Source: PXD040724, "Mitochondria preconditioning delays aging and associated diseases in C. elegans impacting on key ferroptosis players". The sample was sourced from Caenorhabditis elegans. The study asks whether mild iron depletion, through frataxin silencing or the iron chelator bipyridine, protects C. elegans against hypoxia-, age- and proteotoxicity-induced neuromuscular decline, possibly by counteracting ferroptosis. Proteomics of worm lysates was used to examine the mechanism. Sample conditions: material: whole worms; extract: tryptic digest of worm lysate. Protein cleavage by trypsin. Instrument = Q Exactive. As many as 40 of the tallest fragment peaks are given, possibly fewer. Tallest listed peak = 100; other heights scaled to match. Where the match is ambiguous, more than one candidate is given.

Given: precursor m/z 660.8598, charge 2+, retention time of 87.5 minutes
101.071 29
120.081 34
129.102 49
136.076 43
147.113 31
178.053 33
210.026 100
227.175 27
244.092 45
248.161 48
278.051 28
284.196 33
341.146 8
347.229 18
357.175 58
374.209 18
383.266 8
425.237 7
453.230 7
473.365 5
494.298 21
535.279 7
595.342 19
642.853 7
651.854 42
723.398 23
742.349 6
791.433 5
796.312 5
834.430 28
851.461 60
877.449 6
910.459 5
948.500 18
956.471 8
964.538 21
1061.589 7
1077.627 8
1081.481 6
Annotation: 851.461 is y7, 357.175 is b3, 129.102 is y1-H2O, 248.161 is y2, 244.092 is b2, 651.854 is prec-H2O 2+, 120.081 is imm(F), 147.113 is y1, 101.071 is a1, 834.430 is y7-NH3, 227.175 is internal-LI, 723.398 is y6, 494.298 is y4, 964.538 is y8, 595.342 is y5, 347.229 is y3, 956.471 is b8-H2O, 1077.627 is y9, 453.230 is b4-NH3
Assignment: QDLIQQTFVTK (confident)
Chemical formula: C59H97N15O19; Theoretical neutral mass: 1319.7085 Da; Bond coverage: 9 of 10; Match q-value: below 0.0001; Protein: ATP synthase-coupling factor 6, mitochondrial (atp-4, O16517); Position in protein: 19-29; Neutral mass: 1319.705 Da